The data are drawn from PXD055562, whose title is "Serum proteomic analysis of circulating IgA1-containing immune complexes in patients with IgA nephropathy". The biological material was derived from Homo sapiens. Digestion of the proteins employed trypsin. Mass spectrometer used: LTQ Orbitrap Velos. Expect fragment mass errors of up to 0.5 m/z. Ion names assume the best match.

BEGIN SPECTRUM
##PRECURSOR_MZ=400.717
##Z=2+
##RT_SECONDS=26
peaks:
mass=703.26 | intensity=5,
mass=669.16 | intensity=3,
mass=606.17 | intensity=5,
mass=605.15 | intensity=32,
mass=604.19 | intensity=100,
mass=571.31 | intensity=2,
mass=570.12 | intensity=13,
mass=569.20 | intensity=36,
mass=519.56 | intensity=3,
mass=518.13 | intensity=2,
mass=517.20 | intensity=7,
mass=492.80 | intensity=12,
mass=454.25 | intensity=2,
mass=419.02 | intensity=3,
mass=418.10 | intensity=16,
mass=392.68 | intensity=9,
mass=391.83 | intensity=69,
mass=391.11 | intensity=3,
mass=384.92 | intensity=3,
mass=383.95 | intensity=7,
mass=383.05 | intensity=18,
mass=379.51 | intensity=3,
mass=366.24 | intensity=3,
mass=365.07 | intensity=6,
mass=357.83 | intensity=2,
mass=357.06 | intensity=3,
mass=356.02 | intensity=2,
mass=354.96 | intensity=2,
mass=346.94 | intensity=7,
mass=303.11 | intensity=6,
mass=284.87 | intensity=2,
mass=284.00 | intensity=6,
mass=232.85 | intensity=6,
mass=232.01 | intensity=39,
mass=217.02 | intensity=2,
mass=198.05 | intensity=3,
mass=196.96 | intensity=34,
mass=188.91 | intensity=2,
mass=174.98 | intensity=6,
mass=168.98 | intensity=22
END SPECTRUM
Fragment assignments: a2 at 168.98; y1 at 174.98; b2 at 196.96; y2 at 232.01; b3 at 284.00; y3 at 346.94; b4-H2O at 365.07; b4 at 383.05; b4 isotope at 383.95; precursor-H2O++ at 391.83; y4 at 418.10; y4 isotope at 419.02; b5 at 454.25; y5 at 517.20; y5 isotope at 518.13; b6 at 569.20; b6 isotope at 570.12; y6 at 604.19; y6 isotope at 605.15; y7 at 703.26
Possible sequences: {"PVSVADGR": "very high"}
PTMs: none
Cleavages seen: 7 of 7
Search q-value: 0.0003
Protein: IgGFc-binding protein (FCGBP, Q9Y6R7)
Measured neutral mass: 799.419 Da